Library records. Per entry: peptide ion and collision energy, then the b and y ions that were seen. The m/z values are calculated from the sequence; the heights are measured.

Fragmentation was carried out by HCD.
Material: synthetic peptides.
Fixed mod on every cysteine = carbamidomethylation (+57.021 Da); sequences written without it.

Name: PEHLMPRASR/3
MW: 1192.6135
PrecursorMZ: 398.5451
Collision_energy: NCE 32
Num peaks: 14
175.12 39 y1
227.10 7 b2
262.15 3 y2
293.67 12 y5^2+
333.19 7 y3
359.19 34 y6^2+
415.74 60 y7^2+
431.22 2 b7^2+
477.25 5 b4
484.27 100 y8^2+
548.79 57 y9^2+
586.34 9 y5
717.38 6 y6
830.47 5 y7

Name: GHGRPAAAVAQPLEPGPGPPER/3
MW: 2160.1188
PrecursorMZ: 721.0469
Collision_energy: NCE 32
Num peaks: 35
175.12 3 y1
195.09 6 b2
249.64 1 y4^2+
304.16 1 y2
324.17 3 b7^2+
326.67 11 y6^2+
359.69 23 b8^2+
401.21 2 y3
403.71 15 y8^2+
408.21 3 b4
409.23 37 b9^2+
444.74 30 b10^2+
468.23 3 y9^2+
498.27 7 y4
508.77 31 b11^2+
555.29 3 y5
557.30 9 b12^2+
573.30 11 y11^2+
613.84 4 b13^2+
647.34 3 b7
652.34 8 y6
678.36 2 b14^2+
709.36 11 y7
718.37 23 b8
806.42 100 y8
817.44 19 b9
888.48 26 b10
935.46 19 y9
1016.54 41 b11
1048.54 9 y10
1145.59 57 y11
1226.68 2 b13
1273.65 2 y12
1344.69 2 y13
1355.72 7 b14

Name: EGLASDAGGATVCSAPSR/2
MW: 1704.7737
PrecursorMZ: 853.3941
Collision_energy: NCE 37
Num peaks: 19
175.12 13 y1
187.07 44 b2
262.15 2 y2
300.16 26 b3
359.20 41 y3
371.19 4 b4
430.24 16 y4
517.27 21 y5
573.25 1 b6
677.30 42 y6
776.37 20 y7
877.42 37 y8
948.46 18 y9
1005.48 37 y10
1062.50 100 y11
1133.54 67 y12
1248.56 35 y13
1335.60 53 y14
1406.63 17 y15

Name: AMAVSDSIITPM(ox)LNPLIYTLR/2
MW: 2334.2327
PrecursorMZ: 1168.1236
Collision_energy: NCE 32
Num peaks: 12
175.12 13 y1
203.08 18 b2
274.12 61 b3
373.19 23 b4
389.25 8 y3
552.31 34 y4
662.28 20 b7
775.37 10 b8
875.53 47 y7
1346.75 100 y11
1447.80 57 y12
1560.88 38 y13

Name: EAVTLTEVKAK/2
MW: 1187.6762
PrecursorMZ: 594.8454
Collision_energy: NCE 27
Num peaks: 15
147.11 16 y1
201.09 58 b2
218.15 11 y2
300.16 22 b3
346.24 13 y3
394.75 4 y7^2+
401.20 16 b4
445.27 16 y8^2+
494.81 41 y9^2+
530.32 10 y10^2+
574.36 15 y5
675.40 69 y6
788.49 45 y7
889.54 100 y8
988.60 22 y9

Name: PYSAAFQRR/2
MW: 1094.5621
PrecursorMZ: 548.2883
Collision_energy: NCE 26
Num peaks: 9
175.12 100 y1
261.12 42 b2
348.16 21 b3
418.23 37 y7^2+
461.23 64 b8^2+
499.76 15 y8^2+
677.38 13 y5
835.45 41 y7
921.46 76 b8

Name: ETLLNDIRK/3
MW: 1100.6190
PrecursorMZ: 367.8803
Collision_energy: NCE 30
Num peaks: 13
147.11 6 y1
208.65 14 y3^2+
231.10 2 b2
266.17 5 y4^2+
303.21 12 y2
323.19 40 y5^2+
379.73 77 y6^2+
416.30 67 y3
436.27 20 y7^2+
486.80 2 y8^2+
531.32 43 y4
645.37 100 y5
758.45 27 y6

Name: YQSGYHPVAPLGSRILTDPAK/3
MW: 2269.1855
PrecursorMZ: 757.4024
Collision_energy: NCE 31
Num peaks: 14
147.11 40 y1
218.15 14 y2
292.13 13 b2
315.20 100 y3
417.18 7 b7^2+
669.89 5 y13^2+
736.30 27 b6
767.95 39 y15^2+
836.48 7 y16^2+
870.47 4 b16^2+
932.43 6 b8
978.50 73 b18^2+
990.04 20 y19^2+
1267.74 6 y12